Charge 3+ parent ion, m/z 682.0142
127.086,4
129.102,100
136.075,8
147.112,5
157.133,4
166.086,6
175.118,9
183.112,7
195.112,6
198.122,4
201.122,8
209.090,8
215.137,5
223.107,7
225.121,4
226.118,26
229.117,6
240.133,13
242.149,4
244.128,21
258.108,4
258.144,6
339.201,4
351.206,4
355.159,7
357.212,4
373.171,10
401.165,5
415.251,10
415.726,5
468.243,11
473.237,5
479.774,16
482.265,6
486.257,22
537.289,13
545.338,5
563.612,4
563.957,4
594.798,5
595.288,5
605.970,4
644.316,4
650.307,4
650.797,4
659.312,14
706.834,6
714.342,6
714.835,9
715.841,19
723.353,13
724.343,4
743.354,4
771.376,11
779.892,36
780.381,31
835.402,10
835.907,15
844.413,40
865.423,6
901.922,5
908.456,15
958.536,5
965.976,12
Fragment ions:
  129.102 y1-18
  147.112 y1
  201.122 a2
  229.117 b2
  242.149 int. LQ
  244.128 int. DK
  258.108 int. QE
  258.144 y2-18
  339.201 b3-18
  355.159 int. DKE-18
  357.212 b3
  373.171 int. DKE
  415.251 y6^2
  468.243 b4-18
  479.774 y7^2
  486.257 b4
  537.289 y8^2
  545.338 y4
  594.798 y9^2
  644.316 y15^3
  650.307 y10-18^2
  659.312 y10^2
  714.342 y11-18^2
  714.835 y11-17^2
  723.353 y11^2
  771.376 y12-17^2
  779.892 y12^2
  835.402 y13-18^2
  835.907 y13-17^2
  844.413 y13^2
  908.456 y14^2
  958.536 y7
  965.976 y15^2
Call: IDKELQEDDEQRLREK
Confidence: 0.99
Modified residues: none
Elemental formula: C84H142N26O33
Precursor error: -1.2 ppm
Intensity explained: 66%
Cleavages seen: 12 of 15
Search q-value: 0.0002
Observed mass: 2043.021 Da
Residues whose order the peaks leave open: Q11-R12, L13-E15

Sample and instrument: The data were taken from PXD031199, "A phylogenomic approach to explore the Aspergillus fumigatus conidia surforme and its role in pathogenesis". Experimental condition: material: conidial surface peptides (trypsin shaving); medium: potato dextrose agar. The digestion used trypsin. Instrument | Q Exactive HF.